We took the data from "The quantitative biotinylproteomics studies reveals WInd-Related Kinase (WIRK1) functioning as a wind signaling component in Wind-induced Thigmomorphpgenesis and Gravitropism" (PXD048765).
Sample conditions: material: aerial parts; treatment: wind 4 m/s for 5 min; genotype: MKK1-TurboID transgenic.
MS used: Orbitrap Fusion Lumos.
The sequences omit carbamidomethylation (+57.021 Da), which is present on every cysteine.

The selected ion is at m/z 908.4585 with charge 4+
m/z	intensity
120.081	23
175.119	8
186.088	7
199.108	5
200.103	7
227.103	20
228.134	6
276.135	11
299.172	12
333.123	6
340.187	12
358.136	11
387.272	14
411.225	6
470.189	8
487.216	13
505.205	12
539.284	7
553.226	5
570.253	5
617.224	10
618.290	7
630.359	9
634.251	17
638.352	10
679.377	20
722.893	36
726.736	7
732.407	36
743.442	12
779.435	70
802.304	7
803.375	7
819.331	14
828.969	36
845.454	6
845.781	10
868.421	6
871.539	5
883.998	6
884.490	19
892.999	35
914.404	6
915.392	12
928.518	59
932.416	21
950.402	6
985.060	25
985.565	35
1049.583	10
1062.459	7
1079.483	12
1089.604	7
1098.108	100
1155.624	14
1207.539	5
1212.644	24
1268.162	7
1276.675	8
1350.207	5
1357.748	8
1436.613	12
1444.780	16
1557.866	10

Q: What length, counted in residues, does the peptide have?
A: 33 residues in total.

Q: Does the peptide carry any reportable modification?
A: Modified: yes (oxidation on M6).

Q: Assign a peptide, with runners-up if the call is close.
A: GDSNLM[+15.9949]GQLFQNDPELAQVISGSDLNKLQDVLR
Probability correct: 0.99
Lower-ranked matches: none

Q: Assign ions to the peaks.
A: [(120.081, "immonium F"), (175.119, "y1"), (186.088, "int(GQ)"), (199.108, "int(PE-CO)"), (200.103, "int(AQ)"), (227.103, "int(PE)"), (228.134, "int(NL)"), (276.135, "int(FQ)"), (299.172, "int(GQL)"), (333.123, "int(M[+15.9949]GQ)"), (340.187, "int(PEL)"), (358.136, "int(QND)"), (387.272, "y3"), (411.225, "int(PELA)"), (470.189, "b5-NH3"), (487.216, "b5"), (505.205, "int(FQND)"), (539.284, "int(PELAQ)"), (570.253, "b6-CH4SO"), (617.224, "b6-NH3"), (630.359, "y5"), (634.251, "b6"), (638.352, "int(PELAQV)"), (679.377, "y12 2+"), (722.893, "y13 2+"), (732.407, "y20 3+"), (743.442, "y6"), (779.435, "y14 2+"), (802.304, "b8-NH3"), (819.331, "b8"), (828.969, "y15 2+"), (868.421, "b9-CH4SO"), (871.539, "y7"), (883.998, "y16-H2O 2+"), (884.490, "y16-NH3 2+"), (892.999, "y16 2+"), (914.404, "b9-H2O"), (915.392, "b9-NH3"), (928.518, "y17 2+"), (932.416, "b9"), (985.060, "y18 2+"), (985.565, "y18 2+ 13C"), (1049.583, "y19 2+"), (1062.459, "b10-NH3"), (1079.483, "b10"), (1089.604, "y20-NH3 2+"), (1098.108, "y20 2+"), (1155.624, "y21 2+"), (1207.539, "b11"), (1212.644, "y22 2+"), (1268.162, "y23-NH3 2+"), (1276.675, "y23 2+"), (1350.207, "y24 2+"), (1357.748, "y12"), (1436.613, "b13"), (1444.780, "y13"), (1557.866, "y14")]

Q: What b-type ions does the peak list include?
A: b5, b6, b8, b9, b10, b11 and b13.

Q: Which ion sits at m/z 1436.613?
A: The ion b13 accounts for m/z 1436.613: the first 13 residues (GDSNLMGQLFQND), charge 1+.

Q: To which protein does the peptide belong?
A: Protein DNA-DAMAGE INDUCIBLE 1 (DDI1, Q1EBV4), residues 107 to 139.